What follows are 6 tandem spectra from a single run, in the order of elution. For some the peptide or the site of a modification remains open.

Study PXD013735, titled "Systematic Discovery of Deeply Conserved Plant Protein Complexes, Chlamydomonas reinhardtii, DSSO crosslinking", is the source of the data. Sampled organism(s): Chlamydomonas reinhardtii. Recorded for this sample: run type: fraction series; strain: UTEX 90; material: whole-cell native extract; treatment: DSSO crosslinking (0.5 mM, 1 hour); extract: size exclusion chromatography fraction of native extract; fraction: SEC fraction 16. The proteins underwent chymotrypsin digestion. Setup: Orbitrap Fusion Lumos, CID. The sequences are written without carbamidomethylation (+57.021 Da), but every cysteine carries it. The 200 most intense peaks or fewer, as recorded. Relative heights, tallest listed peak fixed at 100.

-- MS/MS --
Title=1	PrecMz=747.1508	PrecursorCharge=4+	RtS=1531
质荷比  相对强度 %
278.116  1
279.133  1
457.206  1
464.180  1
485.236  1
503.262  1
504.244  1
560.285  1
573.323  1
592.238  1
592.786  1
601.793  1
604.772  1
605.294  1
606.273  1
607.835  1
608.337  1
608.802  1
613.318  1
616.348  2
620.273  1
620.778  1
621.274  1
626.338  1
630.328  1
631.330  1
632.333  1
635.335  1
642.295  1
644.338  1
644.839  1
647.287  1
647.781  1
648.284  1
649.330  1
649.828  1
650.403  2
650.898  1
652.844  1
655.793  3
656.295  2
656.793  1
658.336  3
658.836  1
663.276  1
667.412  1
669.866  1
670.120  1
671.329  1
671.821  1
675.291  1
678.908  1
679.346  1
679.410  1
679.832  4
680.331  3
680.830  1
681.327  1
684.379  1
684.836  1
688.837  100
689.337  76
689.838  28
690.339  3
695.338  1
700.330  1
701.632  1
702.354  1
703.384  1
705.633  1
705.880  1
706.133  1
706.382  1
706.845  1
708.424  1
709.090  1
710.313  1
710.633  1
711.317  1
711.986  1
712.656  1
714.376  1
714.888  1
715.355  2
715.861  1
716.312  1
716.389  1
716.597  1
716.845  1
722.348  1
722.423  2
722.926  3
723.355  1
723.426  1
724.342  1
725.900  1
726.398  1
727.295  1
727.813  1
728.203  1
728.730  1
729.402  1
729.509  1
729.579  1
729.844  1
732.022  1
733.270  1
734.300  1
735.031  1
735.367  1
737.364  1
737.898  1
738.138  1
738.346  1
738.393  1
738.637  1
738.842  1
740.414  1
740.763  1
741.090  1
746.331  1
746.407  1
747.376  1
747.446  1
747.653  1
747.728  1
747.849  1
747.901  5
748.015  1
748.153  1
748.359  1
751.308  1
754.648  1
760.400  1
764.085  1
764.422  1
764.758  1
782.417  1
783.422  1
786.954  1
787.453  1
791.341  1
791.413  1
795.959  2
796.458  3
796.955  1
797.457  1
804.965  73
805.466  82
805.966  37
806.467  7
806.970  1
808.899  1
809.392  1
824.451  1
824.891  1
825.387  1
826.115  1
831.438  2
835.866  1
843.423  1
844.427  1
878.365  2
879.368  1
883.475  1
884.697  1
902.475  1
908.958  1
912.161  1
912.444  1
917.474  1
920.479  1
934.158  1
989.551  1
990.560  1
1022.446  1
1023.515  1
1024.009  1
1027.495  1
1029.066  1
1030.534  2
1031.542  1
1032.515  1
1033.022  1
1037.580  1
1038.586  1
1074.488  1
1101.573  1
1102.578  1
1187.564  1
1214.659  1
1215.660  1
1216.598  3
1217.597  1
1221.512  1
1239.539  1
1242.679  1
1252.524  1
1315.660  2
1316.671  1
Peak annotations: y11(2+) = 573.323; b11(2+) = 631.330; y13-NH3(2+) = 669.866; b12-H2O(2+) = 679.832; b12-H2O(2+) iso1 = 680.331; b12-H2O(2+) iso2 = 680.830; b12-H2O(2+) iso3 = 681.327; b12(2+) = 688.837; b12(2+) iso1 = 689.337; b12(2+) iso2 = 689.838; b12(2+) iso3 = 690.339; y7 = 695.338; y26(4+) = 714.888; b13(2+) = 737.364; b20(3+) = 764.085; b20(3+) iso1 = 764.422; b20(3+) iso2 = 764.758; y15-H2O(2+) = 795.959; y15-NH3(2+) = 796.458; y15-NH3(2+) iso1 = 796.955; y15-NH3(2+) iso2 = 797.457; y15(2+) = 804.965; y15(2+) iso1 = 805.466; y15(2+) iso2 = 805.966; y15(2+) iso3 = 806.467; y9-H2O = 902.475; y9 = 920.479; y19-NH3(2+) = 1029.066; y19(2+) = 1037.580; y12 = 1242.679
Rank 1: QERQSNPAPPRDPRLPPKPKGQTVGSF with an M+1 precursor - 60%; other - 40%

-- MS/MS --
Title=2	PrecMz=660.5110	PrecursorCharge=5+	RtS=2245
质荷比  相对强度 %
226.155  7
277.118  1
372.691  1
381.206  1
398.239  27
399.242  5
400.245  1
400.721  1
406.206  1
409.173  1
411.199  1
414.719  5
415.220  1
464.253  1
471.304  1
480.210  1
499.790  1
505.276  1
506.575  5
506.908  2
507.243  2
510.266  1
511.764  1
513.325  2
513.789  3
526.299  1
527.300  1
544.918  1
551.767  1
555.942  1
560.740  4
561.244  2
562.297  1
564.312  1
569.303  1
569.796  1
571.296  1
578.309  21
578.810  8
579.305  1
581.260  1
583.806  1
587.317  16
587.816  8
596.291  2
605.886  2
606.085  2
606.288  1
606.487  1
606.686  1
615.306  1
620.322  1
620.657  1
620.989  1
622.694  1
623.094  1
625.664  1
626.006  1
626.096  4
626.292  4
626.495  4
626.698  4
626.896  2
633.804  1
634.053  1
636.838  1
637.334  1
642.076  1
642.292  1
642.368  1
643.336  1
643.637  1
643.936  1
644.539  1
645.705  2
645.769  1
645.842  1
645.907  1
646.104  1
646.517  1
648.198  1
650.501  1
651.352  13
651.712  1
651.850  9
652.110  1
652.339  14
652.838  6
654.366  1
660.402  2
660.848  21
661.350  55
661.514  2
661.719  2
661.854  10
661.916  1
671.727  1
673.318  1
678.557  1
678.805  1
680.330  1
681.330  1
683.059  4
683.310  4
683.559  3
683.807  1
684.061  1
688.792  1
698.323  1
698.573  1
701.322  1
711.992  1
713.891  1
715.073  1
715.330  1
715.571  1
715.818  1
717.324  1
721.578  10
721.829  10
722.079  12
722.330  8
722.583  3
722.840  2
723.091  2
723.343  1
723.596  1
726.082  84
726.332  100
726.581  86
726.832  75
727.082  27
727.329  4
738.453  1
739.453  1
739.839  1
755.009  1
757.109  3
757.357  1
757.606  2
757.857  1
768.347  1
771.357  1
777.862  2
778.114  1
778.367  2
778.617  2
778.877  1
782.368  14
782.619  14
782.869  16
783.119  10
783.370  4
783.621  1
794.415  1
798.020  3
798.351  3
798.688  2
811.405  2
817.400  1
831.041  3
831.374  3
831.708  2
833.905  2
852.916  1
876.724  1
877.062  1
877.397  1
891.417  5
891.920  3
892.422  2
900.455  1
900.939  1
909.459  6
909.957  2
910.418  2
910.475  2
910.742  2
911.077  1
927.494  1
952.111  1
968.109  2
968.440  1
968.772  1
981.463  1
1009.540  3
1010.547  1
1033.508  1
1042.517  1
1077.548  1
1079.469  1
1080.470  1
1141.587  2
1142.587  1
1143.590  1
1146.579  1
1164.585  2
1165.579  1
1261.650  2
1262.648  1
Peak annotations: y11(3+) = 381.206; y4 = 398.239; y4 iso1 = 399.242; y4 iso2 = 400.245; b4 = 411.199; y14(3+) = 506.575; y14(3+) iso1 = 506.908; y14(3+) iso2 = 507.243; b5 = 510.266; y15(3+) = 544.918; y11-H2O(2+) = 562.297; y27(5+) = 605.886; y27(5+) iso1 = 606.085; y27(5+) iso2 = 606.288; y27(5+) iso3 = 606.487; y28(5+) = 626.096; y28(5+) iso1 = 626.292; y28(5+) iso2 = 626.495; y28(5+) iso3 = 626.698; b11(2+) = 633.804; b7 = 768.347; b15(2+) = 833.905; b16(2+) = 891.417; b16(2+) iso1 = 891.920; b16(2+) iso2 = 892.422; b9 = 981.463; b19(2+) = 1079.469
Rank 1: TATHVEENVRETLGEDTCDARRSASDPKPG - 60%; other - 40%

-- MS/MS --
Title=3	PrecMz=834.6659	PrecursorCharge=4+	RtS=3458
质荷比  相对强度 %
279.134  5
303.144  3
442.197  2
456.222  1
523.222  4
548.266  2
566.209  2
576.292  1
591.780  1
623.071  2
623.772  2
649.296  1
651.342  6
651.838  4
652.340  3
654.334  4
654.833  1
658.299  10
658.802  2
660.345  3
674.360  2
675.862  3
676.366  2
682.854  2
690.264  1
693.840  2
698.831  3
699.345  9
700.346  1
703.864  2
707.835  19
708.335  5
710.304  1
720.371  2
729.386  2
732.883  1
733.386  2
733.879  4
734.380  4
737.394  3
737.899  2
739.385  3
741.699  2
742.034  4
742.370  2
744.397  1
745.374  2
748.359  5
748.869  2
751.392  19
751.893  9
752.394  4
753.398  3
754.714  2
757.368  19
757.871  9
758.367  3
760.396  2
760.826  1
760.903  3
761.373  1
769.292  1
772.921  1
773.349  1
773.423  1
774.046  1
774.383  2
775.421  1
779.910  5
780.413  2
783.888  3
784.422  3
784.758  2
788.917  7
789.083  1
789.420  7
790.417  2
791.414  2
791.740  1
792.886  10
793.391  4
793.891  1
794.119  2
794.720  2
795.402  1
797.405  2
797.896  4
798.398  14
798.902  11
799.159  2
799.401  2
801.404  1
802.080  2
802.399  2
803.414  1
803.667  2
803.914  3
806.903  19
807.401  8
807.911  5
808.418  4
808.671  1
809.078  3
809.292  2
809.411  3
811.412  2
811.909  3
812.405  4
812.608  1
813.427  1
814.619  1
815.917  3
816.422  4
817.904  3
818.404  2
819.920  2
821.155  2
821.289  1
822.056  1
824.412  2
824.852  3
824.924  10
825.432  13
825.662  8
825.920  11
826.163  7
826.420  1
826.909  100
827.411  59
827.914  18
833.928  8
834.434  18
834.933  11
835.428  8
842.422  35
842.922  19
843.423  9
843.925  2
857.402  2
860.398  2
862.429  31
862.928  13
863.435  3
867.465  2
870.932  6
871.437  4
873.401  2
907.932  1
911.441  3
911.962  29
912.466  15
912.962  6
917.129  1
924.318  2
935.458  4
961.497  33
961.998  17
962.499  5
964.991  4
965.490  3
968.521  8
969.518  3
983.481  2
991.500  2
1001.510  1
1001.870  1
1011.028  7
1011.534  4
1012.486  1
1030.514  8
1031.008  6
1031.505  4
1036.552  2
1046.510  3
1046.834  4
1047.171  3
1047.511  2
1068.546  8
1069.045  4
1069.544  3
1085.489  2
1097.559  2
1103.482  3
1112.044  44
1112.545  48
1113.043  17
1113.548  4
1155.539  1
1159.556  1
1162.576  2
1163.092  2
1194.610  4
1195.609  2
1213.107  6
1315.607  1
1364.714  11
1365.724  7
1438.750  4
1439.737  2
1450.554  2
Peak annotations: b9(2+) = 456.222; b11-H2O(2+) = 548.266; b12-H2O(2+) = 591.780; b13-H2O(2+) = 649.296; y12-H2O(2+) = 651.342; y12-H2O(2+) iso1 = 651.838; y12-H2O(2+) iso2 = 652.340; b13(2+) = 658.299; b13(2+) iso1 = 658.802; y12(2+) = 660.345; y19(3+) = 674.360; b14-H2O(2+) = 698.831; b14(2+) = 707.835; b14(2+) iso1 = 708.335; y13(2+) = 733.879; y13(2+) iso1 = 734.380; b15-H2O(2+) = 748.359; b15(2+) = 757.368; b15(2+) iso1 = 757.871; b15(2+) iso2 = 758.367; b16-H2O(2+) = 797.896; y14(2+) = 798.398; y14(2+) iso1 = 798.902; y14(2+) iso2 = 799.401; b16(2+) = 806.903; b16(2+) iso1 = 807.401; y23(3+) = 809.078; y23(3+) iso1 = 809.411; y15-H2O(2+) = 817.904; y15-H2O(2+) iso1 = 818.404; y15(2+) = 826.909; y15(2+) iso1 = 827.411; y15(2+) iso2 = 827.914; b17(2+) = 842.422; b17(2+) iso1 = 842.922; b17(2+) iso2 = 843.423; b17(2+) iso3 = 843.925; y16(2+) = 862.429; y16(2+) iso1 = 862.928; y16(2+) iso2 = 863.435; b18(2+) = 870.932; b18(2+) iso1 = 871.437; b9 = 911.441; y17(2+) = 911.962; y17(2+) iso1 = 912.466; y17(2+) iso2 = 912.962; b19(2+) = 935.458; y18(2+) = 961.497; y18(2+) iso1 = 961.998; y18(2+) iso2 = 962.499; b29(3+) = 983.481; y19(2+) = 1011.028; y19(2+) iso1 = 1011.534; b10 = 1012.486; y30(3+) = 1046.510; y20(2+) = 1068.546; y20(2+) iso1 = 1069.045; y20(2+) iso2 = 1069.544; precursor(3+) = 1112.545; y22(2+) = 1162.576; y23(2+) = 1213.107; b13 = 1315.607
Rank 1: VVTAAH[+15.9949]CGVTTSDVVVAGEFDQGSSSEKIQKL - 35%; other - 65%

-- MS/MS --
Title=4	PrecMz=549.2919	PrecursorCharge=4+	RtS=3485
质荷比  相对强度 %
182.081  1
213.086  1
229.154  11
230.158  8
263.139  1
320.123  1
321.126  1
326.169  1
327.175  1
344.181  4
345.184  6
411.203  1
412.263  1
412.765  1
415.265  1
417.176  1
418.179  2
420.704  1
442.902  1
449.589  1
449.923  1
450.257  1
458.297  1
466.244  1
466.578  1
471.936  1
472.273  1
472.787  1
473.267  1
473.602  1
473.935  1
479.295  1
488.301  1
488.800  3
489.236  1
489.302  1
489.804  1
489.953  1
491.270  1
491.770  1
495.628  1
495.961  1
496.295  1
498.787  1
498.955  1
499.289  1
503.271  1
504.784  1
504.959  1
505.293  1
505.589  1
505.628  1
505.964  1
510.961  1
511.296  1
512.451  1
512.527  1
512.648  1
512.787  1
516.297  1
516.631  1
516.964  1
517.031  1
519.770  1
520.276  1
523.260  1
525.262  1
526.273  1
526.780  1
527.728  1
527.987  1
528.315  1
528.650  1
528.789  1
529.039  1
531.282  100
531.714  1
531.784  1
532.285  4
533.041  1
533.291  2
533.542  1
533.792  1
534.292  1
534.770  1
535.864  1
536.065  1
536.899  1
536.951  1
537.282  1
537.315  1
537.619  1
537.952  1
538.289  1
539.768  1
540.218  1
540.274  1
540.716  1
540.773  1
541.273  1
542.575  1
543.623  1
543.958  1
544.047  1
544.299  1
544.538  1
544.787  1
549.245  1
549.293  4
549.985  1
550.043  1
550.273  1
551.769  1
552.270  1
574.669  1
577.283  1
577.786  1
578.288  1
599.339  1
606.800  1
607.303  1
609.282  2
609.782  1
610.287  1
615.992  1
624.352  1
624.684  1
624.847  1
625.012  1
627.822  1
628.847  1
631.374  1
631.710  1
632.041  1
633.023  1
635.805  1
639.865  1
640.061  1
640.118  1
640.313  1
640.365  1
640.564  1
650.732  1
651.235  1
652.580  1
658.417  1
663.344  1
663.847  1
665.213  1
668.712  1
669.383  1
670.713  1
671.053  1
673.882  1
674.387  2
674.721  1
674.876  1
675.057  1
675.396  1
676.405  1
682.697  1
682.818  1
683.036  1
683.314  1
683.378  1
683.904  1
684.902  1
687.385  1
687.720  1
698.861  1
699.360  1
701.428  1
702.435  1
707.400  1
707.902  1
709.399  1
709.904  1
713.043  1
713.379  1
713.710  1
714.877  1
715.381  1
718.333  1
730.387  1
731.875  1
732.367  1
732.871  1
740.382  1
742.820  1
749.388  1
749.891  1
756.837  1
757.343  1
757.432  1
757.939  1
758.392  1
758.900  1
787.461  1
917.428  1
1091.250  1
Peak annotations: y7(2+) = 415.265; y8(2+) = 488.800; y8(2+) iso1 = 489.302; y8(2+) iso2 = 489.804; precursor-CH4SO(4+) = 533.041; precursor-CH4SO(4+) iso1 = 533.291; precursor-CH4SO(4+) iso2 = 533.542; precursor-CH4SO(4+) iso3 = 533.792; y13(3+) = 536.951; y13(3+) iso1 = 537.282; y9-H2O(2+) = 537.315; y13(3+) iso2 = 537.619; y13(3+) iso3 = 537.952; precursor-H2O(4+) = 544.538; precursor-NH3(4+) = 544.787; b9(2+) = 551.769; b9(2+) iso1 = 552.270; b10(2+) = 609.282; b10(2+) iso1 = 609.782; b10(2+) iso2 = 610.287; b17(3+) = 682.697; b11(2+) = 682.818; b17(3+) iso1 = 683.036; b11(2+) iso1 = 683.314; y6 = 701.428; y6 iso1 = 702.435
Rank 1: REGLERM[+15.9949]VDDFKKRLGVE with an M+1 precursor - 60%; other - 40%

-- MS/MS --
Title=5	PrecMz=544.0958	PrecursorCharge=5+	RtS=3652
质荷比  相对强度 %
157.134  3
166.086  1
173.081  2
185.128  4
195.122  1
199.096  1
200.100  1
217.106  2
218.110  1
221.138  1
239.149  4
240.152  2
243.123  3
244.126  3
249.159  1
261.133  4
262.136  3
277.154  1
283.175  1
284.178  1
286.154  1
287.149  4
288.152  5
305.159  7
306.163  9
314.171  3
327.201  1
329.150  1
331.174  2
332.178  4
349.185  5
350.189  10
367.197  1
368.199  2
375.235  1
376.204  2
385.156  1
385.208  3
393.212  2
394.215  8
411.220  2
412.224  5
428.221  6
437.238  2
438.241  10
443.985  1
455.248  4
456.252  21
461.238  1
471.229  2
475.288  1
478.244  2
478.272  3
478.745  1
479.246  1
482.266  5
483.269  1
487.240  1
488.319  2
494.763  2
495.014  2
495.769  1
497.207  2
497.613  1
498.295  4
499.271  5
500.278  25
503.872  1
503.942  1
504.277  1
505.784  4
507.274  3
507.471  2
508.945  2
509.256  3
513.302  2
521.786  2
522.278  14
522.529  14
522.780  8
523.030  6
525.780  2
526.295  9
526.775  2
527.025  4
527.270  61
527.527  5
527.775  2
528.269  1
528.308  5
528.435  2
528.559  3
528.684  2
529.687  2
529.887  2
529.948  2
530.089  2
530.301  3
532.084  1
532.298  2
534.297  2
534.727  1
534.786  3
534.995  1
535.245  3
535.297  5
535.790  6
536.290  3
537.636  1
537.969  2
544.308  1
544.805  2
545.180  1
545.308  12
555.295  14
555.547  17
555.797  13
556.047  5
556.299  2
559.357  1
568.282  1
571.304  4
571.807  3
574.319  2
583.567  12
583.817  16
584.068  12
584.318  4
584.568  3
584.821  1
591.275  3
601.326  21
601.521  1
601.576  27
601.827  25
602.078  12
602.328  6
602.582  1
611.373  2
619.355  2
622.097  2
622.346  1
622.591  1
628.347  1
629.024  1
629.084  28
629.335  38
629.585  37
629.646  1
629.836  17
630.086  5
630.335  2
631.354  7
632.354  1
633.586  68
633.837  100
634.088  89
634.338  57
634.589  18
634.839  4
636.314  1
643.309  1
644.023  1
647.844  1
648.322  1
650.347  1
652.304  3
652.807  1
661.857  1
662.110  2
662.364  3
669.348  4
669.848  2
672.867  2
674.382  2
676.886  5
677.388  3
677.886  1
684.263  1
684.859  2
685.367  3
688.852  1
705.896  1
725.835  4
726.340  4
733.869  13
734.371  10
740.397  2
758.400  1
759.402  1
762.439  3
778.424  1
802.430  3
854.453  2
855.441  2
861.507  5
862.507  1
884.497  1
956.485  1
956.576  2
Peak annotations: a2 = 157.134; b2 = 185.128; y4-NH3(2+) = 261.133; y2-H2O = 277.154; b3 = 314.171; b4-H2O = 367.197; b4 = 385.208; y6(2+) = 412.224; b5 = 498.295; y22(5+) = 529.687; y22(5+) iso1 = 529.887; y22(5+) iso2 = 530.089; b6 = 611.373; y5-H2O = 619.355; b8 = 854.453
Rank 1: ALEALIENPKTQRGENKWVDKIY with an M+1 precursor - 55%; other - 45%

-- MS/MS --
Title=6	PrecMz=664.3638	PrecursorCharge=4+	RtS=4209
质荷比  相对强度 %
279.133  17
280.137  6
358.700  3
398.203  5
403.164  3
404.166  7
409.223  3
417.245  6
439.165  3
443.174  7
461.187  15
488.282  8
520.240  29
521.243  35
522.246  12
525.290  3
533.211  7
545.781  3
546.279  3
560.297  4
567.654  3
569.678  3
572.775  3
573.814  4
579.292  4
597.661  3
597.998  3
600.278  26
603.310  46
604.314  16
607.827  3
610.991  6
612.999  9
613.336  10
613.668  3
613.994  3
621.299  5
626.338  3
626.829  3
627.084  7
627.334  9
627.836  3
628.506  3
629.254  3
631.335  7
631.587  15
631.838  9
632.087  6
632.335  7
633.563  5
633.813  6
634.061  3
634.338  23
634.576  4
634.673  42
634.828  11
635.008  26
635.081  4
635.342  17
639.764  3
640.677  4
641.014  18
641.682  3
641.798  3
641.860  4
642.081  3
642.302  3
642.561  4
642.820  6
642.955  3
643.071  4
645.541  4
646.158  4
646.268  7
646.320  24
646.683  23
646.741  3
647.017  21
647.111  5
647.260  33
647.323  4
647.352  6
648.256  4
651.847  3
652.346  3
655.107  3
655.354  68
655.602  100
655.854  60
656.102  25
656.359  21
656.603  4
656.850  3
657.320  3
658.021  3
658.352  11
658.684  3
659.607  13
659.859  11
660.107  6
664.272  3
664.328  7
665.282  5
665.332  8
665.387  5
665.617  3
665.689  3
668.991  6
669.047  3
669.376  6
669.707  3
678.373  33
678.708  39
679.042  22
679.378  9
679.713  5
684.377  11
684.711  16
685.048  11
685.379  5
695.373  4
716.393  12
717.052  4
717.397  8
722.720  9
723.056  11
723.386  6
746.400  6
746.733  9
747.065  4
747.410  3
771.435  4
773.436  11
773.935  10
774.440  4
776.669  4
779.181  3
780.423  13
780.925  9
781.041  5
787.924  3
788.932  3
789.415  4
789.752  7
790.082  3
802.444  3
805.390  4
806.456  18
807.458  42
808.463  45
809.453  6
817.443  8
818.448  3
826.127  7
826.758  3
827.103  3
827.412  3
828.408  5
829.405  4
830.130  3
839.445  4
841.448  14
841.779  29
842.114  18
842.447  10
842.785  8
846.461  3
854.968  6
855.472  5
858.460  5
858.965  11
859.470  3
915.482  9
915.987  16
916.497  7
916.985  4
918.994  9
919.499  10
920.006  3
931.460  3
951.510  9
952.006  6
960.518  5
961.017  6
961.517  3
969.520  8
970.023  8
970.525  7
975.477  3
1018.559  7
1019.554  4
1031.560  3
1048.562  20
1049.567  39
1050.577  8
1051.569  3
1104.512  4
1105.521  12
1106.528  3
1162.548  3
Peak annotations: y6(2+) = 358.700; y7(2+) = 409.223; y3 = 417.245; y4 = 488.282; y9-H2O(2+) = 545.781; y9-H2O(2+) iso1 = 546.279; y5 = 603.310; y5 iso1 = 604.314; b16(3+) = 612.999; b16(3+) iso1 = 613.336; b16(3+) iso2 = 613.668; b17(3+) = 646.683; b17(3+) iso1 = 647.017; precursor-H2O(4+) = 659.607; y11(2+) = 659.859; b18(3+) = 684.377; b18(3+) iso1 = 684.711; b18(3+) iso2 = 685.048; b18(3+) iso3 = 685.379; y6 = 716.393; y6 iso1 = 717.397; b19(3+) = 722.720; b19(3+) iso1 = 723.056; b19(3+) iso2 = 723.386; b20(3+) = 746.400; b20(3+) iso1 = 746.733; b20(3+) iso2 = 747.065; b14(2+) = 773.436; b14(2+) iso1 = 773.935; b14(2+) iso2 = 774.440; b21(3+) = 789.415; b21(3+) iso1 = 789.752; b21(3+) iso2 = 790.082; y7 = 817.443; y7 iso1 = 818.448; b22(3+) = 841.448; b22(3+) iso1 = 841.779; b22(3+) iso2 = 842.114; b22(3+) iso3 = 842.447; b15-NH3(2+) = 846.461; b15(2+) = 854.968; b15(2+) iso1 = 855.472; b16(2+) = 918.994; b16(2+) iso1 = 919.499; b16(2+) iso2 = 920.006; b17-H2O(2+) = 960.518; b17-H2O(2+) iso1 = 961.017; b17-H2O(2+) iso2 = 961.517; b17(2+) = 969.520; b17(2+) iso1 = 970.023; b17(2+) iso2 = 970.525; y18-H2O(2+) = 1048.562
Rank 1: ATNRPPFLRPQGPIYQTIDAERL with an M+1 precursor - 90%
Calculated mass: 2652.4136 Da | Bonds covered: 10 of 22 | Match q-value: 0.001 | From protein: Plastid lipid-associated protein/fibrillin conserved domain-containing protein (CHLRE_03g188650v5, A0A2K3DY62) | Organism: Chlamydomonas reinhardtii | Stretches of unproven order: A1-G12, P13-I14